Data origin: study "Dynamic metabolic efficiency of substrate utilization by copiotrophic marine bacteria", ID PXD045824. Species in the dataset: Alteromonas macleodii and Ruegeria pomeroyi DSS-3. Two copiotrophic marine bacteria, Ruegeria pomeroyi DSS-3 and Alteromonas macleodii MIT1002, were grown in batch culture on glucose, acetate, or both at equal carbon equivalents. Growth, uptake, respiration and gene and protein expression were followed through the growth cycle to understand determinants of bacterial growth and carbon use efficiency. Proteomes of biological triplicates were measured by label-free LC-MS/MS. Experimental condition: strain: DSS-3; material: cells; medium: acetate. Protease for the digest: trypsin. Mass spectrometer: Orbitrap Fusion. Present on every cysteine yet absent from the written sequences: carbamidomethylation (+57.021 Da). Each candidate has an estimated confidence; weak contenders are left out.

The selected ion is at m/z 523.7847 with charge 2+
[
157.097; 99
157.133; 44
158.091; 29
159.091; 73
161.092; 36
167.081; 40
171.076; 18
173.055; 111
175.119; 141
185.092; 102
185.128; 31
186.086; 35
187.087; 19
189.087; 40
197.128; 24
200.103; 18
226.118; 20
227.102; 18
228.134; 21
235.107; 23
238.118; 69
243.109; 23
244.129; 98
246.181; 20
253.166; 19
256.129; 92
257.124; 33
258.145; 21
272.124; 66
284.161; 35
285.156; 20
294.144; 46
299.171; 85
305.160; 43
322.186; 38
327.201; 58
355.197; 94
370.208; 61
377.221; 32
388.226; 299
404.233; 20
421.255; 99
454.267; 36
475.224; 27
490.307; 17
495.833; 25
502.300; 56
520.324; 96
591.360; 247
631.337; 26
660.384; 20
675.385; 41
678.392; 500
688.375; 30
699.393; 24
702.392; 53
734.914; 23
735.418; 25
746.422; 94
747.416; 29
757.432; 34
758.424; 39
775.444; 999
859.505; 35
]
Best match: DGVPSAVVFR (confidence 99%)
PTMs: none
Formula: C47H75N13O14
Theoretical neutral mass: 1045.5556 Da
Mass error: -0.8 ppm
Explained intensity: 72%
Bonds covered: 8 of 9
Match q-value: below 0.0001
From protein: YibQ protein (SPO2148, Q5LRI0)
Location: 403-412
Organism: Ruegeria pomeroyi
Precursor neutral mass: 1045.555 Da
Order taken from the database: D1-G2
Peak annotations: 157.097 (int. GV); 158.091 (y1-17); 167.081 (int. PS-18); 173.055 (b2); 175.119 (y1); 185.092 (int. PS); 197.128 (int. VP); 238.118 (int. PSA-18); 244.129 (a3); 256.129 (int. PSA); 258.145 (int. SAV); 272.124 (b3); 284.161 (int. VPS); 305.160 (y2-17); 322.186 (y2); 355.197 (int. VPSA); 388.226 (y7^2); 421.255 (y3); 454.267 (int. PSAVV); 520.324 (y4); 591.360 (y5); 660.384 (y6-18); 678.392 (y6); 757.432 (y7-18); 758.424 (y7-17); 775.444 (y7)
Likely interfering peptide: STIANALMVK, 2+, precursor 524.30. Ions: 189.087 (b2); 246.181 (y2); 377.221 (y3); 490.307 (y4); 675.385 (y6); 746.422 (y7); 859.505 (y8)